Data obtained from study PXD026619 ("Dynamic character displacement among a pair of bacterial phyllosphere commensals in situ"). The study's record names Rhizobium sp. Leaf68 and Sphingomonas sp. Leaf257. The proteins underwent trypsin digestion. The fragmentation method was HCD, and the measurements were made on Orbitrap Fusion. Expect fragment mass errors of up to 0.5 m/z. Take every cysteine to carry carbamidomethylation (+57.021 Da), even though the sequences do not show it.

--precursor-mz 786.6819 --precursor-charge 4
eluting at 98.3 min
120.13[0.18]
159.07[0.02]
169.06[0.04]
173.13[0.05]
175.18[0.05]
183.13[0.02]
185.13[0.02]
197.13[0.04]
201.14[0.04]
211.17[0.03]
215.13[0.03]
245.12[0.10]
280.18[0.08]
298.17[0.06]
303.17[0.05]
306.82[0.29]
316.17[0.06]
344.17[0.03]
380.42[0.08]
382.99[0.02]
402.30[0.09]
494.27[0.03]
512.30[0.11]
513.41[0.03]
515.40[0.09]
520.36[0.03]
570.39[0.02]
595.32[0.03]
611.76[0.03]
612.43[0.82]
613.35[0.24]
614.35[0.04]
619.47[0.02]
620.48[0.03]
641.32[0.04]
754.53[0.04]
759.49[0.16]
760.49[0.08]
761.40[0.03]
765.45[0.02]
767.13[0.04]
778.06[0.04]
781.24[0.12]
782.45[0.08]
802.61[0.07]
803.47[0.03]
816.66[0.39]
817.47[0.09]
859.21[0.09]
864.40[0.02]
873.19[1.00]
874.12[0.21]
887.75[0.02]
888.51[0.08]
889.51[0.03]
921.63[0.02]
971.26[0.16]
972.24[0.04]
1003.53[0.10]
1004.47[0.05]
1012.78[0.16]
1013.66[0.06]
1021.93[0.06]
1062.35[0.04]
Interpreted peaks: imm. F = 120.13, y1 = 175.18, y2 = 303.17, y5^2 = 306.82, y3 = 402.30, y4 = 515.40, b10^2 = 570.39, y5 = 612.43, y5 iso1 = 613.35, y6 = 759.49, y6 iso1 = 760.49, b7-NH3 = 765.45, b14^2 = 781.24, b15^2 = 816.66, b16^2 = 873.19, y7 = 888.51, y7 iso1 = 889.51, b17^2 = 921.63, b18^2 = 971.26, y8 = 1003.53, y8 iso1 = 1004.47, b19-H2O^2 = 1012.78
Call: VRPQETAPFLVGQHAIPVTVDEFPLVQR 0.99
Modified residues: none; Molecular formula: C144H227N39O40; Monoisotopic mass: 3142.6928 Da; Intensity explained: 67%; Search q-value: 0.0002; Observed mass: 3142.698 Da